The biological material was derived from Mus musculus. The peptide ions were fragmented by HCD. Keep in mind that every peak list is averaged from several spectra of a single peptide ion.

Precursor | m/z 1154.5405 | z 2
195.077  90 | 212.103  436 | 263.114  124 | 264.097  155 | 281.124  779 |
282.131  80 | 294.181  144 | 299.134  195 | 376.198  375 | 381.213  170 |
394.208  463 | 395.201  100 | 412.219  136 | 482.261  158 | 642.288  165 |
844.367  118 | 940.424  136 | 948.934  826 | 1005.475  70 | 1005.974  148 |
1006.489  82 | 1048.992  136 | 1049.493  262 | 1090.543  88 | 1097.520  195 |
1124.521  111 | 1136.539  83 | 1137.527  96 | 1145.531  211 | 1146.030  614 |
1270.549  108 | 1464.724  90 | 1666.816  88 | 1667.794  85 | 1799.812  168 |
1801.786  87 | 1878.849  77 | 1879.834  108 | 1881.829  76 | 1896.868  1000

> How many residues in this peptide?
Residue count: 20.

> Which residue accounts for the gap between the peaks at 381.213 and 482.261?
A residue mass of 101.048, that of threonine (T), matches the observed gap of 101.048.

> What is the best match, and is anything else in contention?
NPSLPPFERPEAEAMC(cam)TSFK (99%)

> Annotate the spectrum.
y2 +FK = 294.181, y3 +S = 381.213, y4 +T = 482.261, y5 +C(cam) = 642.288, y7 +AM = 844.367, y11 = 1270.549, y15 = 1799.812, y16 +P = 1896.868, y16^2 = 948.934, y17^2 +L = 1005.475, y18^2 +S = 1048.992, y19^2 +P = 1097.520, b2 +NP = 212.103, b3 +S = 299.134, b4 +L = 412.219, b13 = 1464.724, y16-18 = 1878.849, y16-17 = 1879.834, y16-17^2 = 940.424, b2-17 = 195.077, b3-18 = 281.124, b4-18 = 394.208, precursor-18^2 = 1145.531, precursor-17^2 = 1146.030, b3-18 13C = 282.131, y17^2 13C = 1005.974, y17^2 13C2 = 1006.489, y18^2 13C = 1049.493

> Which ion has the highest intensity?
m/z: 1896.868 | Ion: y16 | Description: the last 16 residues (PPFERPEAEAMCTSFK), charge 1+

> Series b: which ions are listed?
b2, b3, b4 and b13.

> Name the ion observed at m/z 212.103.
That's b2 at m/z 212.103, in other words the first 2 residues (NP), charge 1+.